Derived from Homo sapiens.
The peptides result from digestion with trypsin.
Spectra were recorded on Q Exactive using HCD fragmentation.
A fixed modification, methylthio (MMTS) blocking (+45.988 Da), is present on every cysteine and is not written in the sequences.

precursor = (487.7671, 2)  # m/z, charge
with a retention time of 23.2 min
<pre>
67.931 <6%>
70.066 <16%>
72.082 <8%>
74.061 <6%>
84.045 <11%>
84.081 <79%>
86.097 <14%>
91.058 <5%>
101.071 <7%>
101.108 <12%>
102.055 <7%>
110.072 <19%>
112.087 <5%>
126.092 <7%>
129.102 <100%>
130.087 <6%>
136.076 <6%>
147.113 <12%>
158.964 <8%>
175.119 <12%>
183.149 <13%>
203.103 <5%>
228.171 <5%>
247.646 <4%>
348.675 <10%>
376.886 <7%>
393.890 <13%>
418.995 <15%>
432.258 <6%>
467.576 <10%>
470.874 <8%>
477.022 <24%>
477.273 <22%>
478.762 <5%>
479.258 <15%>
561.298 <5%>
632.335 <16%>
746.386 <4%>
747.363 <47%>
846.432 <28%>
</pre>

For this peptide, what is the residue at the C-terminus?
It is arginine (R).

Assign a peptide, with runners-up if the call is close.
  KVDAETVGR: secure

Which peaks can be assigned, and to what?
ion	m/z
imm K-NH3	84.081
y7+	747.363
y8+	846.432
y6+	632.335
precursor-NH3++	479.258
y1+	175.119
a1+	101.108
imm E-H2O	84.045
imm V	72.082
imm E	102.055
y4+	432.258
imm T	74.061
b2+	228.171
precursor-H2O++	478.762
y5+	561.298
imm R-NH3	112.087

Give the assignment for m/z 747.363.
The ion observed at m/z 747.363 is y7+. It represents the last 7 residues (DAETVGR), charge 1+.

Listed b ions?
b2.

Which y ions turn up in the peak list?
y1, y4, y5, y6, y7 and y8.

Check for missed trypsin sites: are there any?
1 in total, after K1.